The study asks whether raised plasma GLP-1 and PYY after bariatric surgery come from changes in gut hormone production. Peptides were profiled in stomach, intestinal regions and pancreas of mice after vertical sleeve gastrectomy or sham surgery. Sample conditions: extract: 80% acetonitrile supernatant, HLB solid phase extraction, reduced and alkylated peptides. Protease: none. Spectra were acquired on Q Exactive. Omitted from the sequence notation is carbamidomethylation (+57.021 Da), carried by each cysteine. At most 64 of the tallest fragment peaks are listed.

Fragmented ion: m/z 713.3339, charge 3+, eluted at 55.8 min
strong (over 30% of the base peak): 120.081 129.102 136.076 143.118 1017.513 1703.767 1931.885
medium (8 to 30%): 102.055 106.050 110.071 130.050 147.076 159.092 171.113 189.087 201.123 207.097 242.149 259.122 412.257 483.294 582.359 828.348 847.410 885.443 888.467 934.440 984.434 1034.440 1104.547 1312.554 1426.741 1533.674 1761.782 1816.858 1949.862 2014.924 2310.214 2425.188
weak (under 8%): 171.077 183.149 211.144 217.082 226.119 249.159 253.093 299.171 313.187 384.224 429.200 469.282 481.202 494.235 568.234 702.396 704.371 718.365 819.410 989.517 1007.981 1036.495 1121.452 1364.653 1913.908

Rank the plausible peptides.
#1 AVFLRDWESPYSHDLDTS [0.99]

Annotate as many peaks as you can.
immonium E 102.06; y1 106.05; immonium H 110.07; immonium F 120.08; immonium Y 136.08; a2 143.12; immonium W 159.09; b2 171.11; y2-H2O 189.09; y2 207.10; int. ES 217.08; int. HD 253.09; int. HDLD 481.20; b6 702.40; b7 888.47; y16(2+) 984.43; a8 989.52; b17-H2O(2+) 1007.98; b8 1017.51; y9 1034.44; b9 1104.55; y10 1121.45; b11 1364.65; b14 1703.77; b15 1816.86; b16-H2O 1913.91; b16 1931.89; y16-H2O 1949.86; b17-H2O 2014.92

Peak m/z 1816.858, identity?
m/z 1816.858, ion b15, the first 15 residues (AVFLRDWESPYSHDL), charge 1+.

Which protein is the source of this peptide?
5'-3' exonuclease PLD3 (Pld3, O35405), residues 460 to 477 (shared; other genes: 1).

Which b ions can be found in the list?
b2, b6, b7, b8, b9, b11, b14, b15 and b16.